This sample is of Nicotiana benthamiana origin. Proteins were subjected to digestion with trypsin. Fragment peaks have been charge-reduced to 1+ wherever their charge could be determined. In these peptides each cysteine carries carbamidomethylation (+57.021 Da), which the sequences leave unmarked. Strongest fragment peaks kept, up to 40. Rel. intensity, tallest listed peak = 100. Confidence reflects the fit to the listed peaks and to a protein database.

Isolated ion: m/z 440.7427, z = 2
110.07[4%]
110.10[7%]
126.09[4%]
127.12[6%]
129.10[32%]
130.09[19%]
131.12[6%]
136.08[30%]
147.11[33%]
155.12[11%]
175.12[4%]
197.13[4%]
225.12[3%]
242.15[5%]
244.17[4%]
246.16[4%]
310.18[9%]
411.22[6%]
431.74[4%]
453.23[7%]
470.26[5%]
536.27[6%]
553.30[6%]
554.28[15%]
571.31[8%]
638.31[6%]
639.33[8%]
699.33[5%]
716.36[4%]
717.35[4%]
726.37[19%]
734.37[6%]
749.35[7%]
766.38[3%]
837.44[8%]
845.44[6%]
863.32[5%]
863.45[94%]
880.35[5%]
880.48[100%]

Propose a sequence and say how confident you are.
[Delta:H(2)C(2)]-KSVETYK, probable

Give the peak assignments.
* 147.11 = y1
* 310.18 = y2
* 411.22 = y3
* 639.33 = y5
* 726.37 = y6
* 155.12 = b1
* 242.15 = b2
* 470.26 = b4
* 571.31 = b5
* 734.37 = b6
* 129.10 = y1-H2O
* 130.09 = y1-NH3
* 225.12 = b2-NH3
* 453.23 = b4-NH3
* 553.30 = b5-H2O
* 554.28 = b5-NH3
* 716.36 = b6-H2O
* 127.12 = a1
* 431.74 = precursor-H2O^2+
* 880.48 = precursor
* 136.08 = imm(Y)

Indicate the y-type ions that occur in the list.
y1, y2, y3, y5 and y6.

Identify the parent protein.
Histone H2B (LOC104245889, A0A1U7Y9V8, Nicotiana sylvestris), residues 56 to 62; it is shared, with other genes numbering 16.

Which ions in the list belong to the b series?
b1, b2, b4, b5 and b6.